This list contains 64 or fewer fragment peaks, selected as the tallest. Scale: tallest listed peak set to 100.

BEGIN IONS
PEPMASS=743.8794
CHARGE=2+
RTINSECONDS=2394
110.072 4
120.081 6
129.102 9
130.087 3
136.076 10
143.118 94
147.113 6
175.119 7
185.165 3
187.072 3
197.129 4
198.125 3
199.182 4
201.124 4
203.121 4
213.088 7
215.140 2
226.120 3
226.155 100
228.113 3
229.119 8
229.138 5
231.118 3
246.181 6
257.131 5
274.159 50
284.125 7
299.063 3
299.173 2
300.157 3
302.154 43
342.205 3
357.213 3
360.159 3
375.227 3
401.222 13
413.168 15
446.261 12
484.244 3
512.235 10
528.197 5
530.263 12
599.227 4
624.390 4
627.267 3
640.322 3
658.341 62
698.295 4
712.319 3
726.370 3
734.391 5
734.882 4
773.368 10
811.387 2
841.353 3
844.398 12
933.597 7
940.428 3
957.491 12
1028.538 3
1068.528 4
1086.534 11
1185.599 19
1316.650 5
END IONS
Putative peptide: (cam)-LMVELADPDAEVK
Confidence: probable
Modifications: carbamidomethylation on the N-terminus; Chemical formula: C64H107N15O23S; Calculated mass: 1485.7385 Da; Matched intensity: 67%; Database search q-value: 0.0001
Assignments:
129.102,y1-H2O+
130.087,y1-NH3+
143.118,a1+
147.113,y1+
187.072,int(AD)
201.124,int(VE-CO)
203.121,int(MV-CO)
213.088,int(DP)
229.119,int(VE)
231.118,int(MV)
246.181,y2+
274.159,a2+
284.125,int(ADP)
300.157,int(LAD)
302.154,b2+
342.205,int(VEL)
357.213,y3-H2O+
360.159,int(MVE)
375.227,y3+
401.222,b3+
413.168,int(PDAE)
446.261,y4+
512.235,int(PDAEV)
530.263,b4+
658.341,y6+
773.368,y7+
844.398,y8+
957.491,y9+
1068.528,y10-H2O+
1086.534,y10+
1185.599,y11+
1316.650,y12+

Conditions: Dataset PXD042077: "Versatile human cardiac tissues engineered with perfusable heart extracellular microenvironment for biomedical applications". The sample was sourced from Sus scrofa domesticus. Enzymatic digestion was performed using trypsin. The measurements used Q Exactive HF as the mass spectrometer and HCD for fragmentation.